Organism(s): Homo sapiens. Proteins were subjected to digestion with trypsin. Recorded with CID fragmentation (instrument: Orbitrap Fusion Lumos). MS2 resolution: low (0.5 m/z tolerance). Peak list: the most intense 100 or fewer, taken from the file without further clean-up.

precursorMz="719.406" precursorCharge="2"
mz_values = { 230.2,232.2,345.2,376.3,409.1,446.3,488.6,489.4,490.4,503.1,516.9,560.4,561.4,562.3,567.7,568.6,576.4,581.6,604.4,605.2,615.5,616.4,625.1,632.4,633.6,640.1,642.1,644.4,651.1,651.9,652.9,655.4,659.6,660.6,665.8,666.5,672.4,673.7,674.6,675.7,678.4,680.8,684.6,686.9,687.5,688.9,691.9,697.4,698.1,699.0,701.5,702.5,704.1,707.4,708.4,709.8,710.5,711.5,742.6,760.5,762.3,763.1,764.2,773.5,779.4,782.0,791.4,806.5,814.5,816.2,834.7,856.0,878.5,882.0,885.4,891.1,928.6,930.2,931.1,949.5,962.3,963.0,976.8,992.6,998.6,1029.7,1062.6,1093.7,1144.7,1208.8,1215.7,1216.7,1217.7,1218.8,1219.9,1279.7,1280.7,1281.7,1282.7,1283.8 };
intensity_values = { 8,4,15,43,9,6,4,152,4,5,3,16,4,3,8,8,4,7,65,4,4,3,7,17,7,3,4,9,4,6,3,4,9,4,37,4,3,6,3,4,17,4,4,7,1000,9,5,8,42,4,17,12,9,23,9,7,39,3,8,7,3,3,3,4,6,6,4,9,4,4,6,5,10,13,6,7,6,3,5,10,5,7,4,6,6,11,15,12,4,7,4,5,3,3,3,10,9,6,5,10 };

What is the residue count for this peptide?
9 residues in total.

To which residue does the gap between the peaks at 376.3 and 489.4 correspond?
Spacing 113.1 -> leucine or isoleucine (L/I), residue mass 113.1.

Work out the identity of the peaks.
376.3,y1 +K(tmt)
489.4,y2 +L
604.4,a4
710.5,precursor-H2O²⁺
490.4,y2 iso1

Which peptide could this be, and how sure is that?
(tmt)-DTGEM(ox)VALK(tmt)
ID confidence: 99%

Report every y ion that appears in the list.
y1 and y2.

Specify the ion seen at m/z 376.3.
Peak at m/z 376.3, assigned y1: the last residue (K), charge 1+.

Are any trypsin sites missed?
No site was missed.

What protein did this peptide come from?
Cyclin-dependent kinase 13 (CDK13, Q14004), residues 726 to 734.